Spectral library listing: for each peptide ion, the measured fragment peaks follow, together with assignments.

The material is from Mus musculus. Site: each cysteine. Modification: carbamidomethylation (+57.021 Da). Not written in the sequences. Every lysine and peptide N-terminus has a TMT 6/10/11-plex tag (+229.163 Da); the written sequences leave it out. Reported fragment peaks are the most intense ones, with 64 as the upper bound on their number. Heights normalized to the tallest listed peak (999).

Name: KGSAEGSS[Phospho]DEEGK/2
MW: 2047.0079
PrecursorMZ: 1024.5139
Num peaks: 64
111.04 29
112.05 36
136.06 111
152.06 187
155.13 39
156.12 38
173.15 90
176.16 53
186.15 69
188.16 60
229.17 39
230.17 999 cleaved tag
312.05 30
313.24 50
316.23 47
332.02 43
376.28 150 y1
433.30 301 y2
544.33 38 y3-H2O
559.43 137 a1
562.34 116 y3
587.43 263 b1
631.45 33
644.45 80 b2
673.37 89 y4-H2O
691.38 219 y4
703.49 87 a3
713.47 32 b3-H2O
731.48 95 b3
774.53 93 a4
802.52 81 b4
806.41 57 y5
875.43 46 y6-H3PO4
903.57 96 a5
931.56 185 b5
944.46 37
960.52 88
966.52 143
975.53 233 p-H3PO4++
984.53 165
988.59 85 b6
1001.48 45
1019.49 57 y8-H3PO4
1047.62 36 a7
1075.62 34 b7
1144.64 39 b8-H3PO4
1241.66 64
1259.67 110 b9-H3PO4
1277.68 84
1345.61 61
1363.62 58 y12-H3PO4
1381.64 29
1574.77 32 b12-H3PO4
1592.79 33
1759.89 28
1764.91 38
1765.91 48
1774.90 73
1777.91 79
1791.92 29
1792.91 76
1794.92 76
1810.92 42
1812.93 60
Match confidence: 98%

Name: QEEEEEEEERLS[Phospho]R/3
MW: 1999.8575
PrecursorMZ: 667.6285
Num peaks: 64
112.09 78 immonium R-NH3
120.08 66
136.08 85
143.12 92
171.08 63
175.12 70 y1
187.11 126
195.08 62
205.12 215
213.09 78
230.17 448 cleaved tag
231.10 86 int EE-CO
241.08 246 int EE-H2O
244.14 90 y2-H3PO4
247.11 118
257.17 176 y4-H3PO4++
259.09 180 int EE
265.12 408
275.10 166
293.11 495
312.68 53
318.15 148
321.69 260 y5-H3PO4++
330.23 72 a1
346.14 212
352.12 69
357.23 185 y3-H3PO4
358.23 214 b1
364.15 263
370.13 86
376.28 70
386.21 127 y6-H3PO4++
450.73 142 y7-H3PO4++
459.28 69 a2
487.27 312 b2
496.30 112
515.25 133 y8-H3PO4++
579.77 96 y9-H3PO4++
588.32 93 a3
616.32 401 b3
625.34 145
628.97 57
629.30 77
634.97 999 p-H3PO4+++
644.30 75 y10-H3PO4++
708.82 77 y11-H3PO4++
717.36 107 a4
745.36 426 b4
754.39 143
773.34 93 y12-H3PO4++
840.42 59
846.41 102 a5
864.88 89
872.89 71
873.39 202
873.89 242
874.40 566 b5
883.43 147
975.45 60 a6
1003.45 197 b6
1012.47 108
1132.49 92 b7
1141.52 63
1261.53 61 b8
Match confidence: 99%